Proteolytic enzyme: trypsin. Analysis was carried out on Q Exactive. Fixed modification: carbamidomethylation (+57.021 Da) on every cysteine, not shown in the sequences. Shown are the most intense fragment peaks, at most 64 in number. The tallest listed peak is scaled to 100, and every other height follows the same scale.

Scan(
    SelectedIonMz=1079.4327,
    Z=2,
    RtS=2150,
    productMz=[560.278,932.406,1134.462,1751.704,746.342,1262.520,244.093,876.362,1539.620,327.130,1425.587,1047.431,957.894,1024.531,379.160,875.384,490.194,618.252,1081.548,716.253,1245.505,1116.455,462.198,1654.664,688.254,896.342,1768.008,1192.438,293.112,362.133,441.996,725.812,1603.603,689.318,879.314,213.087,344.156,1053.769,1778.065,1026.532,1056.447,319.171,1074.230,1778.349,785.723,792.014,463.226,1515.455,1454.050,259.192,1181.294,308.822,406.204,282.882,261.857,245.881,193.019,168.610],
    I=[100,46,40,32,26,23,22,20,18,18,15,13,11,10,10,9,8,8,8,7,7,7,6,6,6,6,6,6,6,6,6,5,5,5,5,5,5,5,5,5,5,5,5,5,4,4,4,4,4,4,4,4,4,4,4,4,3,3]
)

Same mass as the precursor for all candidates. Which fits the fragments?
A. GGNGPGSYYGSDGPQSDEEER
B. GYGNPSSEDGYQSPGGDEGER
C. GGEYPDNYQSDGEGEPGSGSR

Option C: GGEYPDNYQSDGEGEPGSGSR. How many b and y ions match? 0 for A, 0 for B and 19 for C.

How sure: confident, 99%
Identified fragments: {"internal PD": 213.087, "b3": 244.093, "internal EY": 293.112, "y3": 319.171, "internal PDN": 327.130, "internal YQS": 379.160, "y4": 406.204, "y5": 463.226, "internal YPDN": 490.194, "y6": 560.278, "internal PDNYQ": 618.252, "y7": 689.318, "b7-NH3": 716.253, "y8": 746.342, "y9": 875.384, "y17^2": 876.362, "b8-NH3": 879.314, "b8": 896.342, "y10": 932.406, "y18^2": 957.894, "y11": 1047.431, "y12-H2O": 1116.455, "y12": 1134.462, "y13-NH3": 1245.505, "y13": 1262.520, "y14": 1425.587, "y15": 1539.620, "y16": 1654.664, "y17": 1751.704}